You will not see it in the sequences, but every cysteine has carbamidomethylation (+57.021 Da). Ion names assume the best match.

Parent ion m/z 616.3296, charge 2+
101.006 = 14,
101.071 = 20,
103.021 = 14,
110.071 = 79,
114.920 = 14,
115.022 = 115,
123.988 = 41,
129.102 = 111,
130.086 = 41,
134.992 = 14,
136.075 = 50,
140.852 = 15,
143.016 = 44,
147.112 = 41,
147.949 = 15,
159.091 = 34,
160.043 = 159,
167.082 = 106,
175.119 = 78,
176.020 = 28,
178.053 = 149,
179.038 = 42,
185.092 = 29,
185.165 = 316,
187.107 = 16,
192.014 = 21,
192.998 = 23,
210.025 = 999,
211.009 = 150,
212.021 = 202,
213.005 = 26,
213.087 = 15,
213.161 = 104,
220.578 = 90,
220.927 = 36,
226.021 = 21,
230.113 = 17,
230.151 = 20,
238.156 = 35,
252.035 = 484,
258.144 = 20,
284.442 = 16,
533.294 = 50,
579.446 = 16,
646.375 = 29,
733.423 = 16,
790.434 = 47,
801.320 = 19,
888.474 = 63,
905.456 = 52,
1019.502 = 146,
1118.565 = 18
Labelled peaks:
y1: 147.112
y5: 533.294
y6: 646.375
y7: 733.423
y8: 790.434
y9: 905.456
y10: 1019.502
y11: 1118.565
b2: 213.161
y1-H2O: 129.102
y1-NH3: 130.086
y2-H2O: 258.144
a2: 185.165
Sequences that fit:
  IVNDGSISVAEK (99%)
Molecular formula: C52H90N14O20 | Theoretical neutral mass: 1230.6456 Da | Error: -0.8 ppm | Share of listed intensity explained: 23% | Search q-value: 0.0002 | Measured neutral mass: 1230.645 Da | Order not shown by the fragments: S8-E11

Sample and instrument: Protein digestion was performed with trypsin. These spectra were measured on Orbitrap Fusion. Where isotope peaks gave a fragment's charge, it was converted to its singly charged m/z.